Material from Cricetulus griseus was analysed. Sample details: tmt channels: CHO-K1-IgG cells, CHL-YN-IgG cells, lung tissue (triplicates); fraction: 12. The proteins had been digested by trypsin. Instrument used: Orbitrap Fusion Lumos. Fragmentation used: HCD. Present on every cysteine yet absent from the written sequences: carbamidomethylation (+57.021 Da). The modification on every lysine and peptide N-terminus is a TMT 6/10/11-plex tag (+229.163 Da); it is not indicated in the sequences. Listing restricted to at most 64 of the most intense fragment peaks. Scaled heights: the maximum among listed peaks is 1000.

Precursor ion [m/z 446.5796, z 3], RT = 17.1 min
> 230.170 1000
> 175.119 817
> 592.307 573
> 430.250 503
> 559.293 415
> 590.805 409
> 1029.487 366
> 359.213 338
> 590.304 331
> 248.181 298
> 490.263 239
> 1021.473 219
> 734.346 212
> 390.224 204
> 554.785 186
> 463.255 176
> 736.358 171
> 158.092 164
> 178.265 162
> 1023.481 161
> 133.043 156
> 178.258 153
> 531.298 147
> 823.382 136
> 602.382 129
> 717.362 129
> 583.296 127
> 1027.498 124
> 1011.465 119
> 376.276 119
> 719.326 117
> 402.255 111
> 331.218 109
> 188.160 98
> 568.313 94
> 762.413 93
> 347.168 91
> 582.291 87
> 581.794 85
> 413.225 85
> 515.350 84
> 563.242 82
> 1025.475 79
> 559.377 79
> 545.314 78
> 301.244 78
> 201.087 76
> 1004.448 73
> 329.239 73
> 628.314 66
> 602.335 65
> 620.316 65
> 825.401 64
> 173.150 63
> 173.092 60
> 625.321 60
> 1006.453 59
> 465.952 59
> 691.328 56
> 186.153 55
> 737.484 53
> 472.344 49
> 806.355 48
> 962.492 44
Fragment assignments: 175.119 (y1+), 390.224 (y4++), 490.263 (y6++), 359.213 (b1+), 430.250 (b2+), 559.293 (b3+), 719.326 (b4+), 806.355 (b5+), 158.092 (y1-NH3+), 515.350 (y2-NH3+), 602.382 (y3-NH3+), 762.413 (y4-NH3+), 962.492 (y6-NH3+), 331.218 (a1+), 402.255 (a2+), 531.298 (a3+), 691.328 (a4+), 133.043 (Imm-C(cam)), 230.170 (tag ion)
Possible identities:
  EAECSKR | 0.99
Modifications: only the fixed ones
Error: -0.4 ppm
Bond coverage: 6 of 6
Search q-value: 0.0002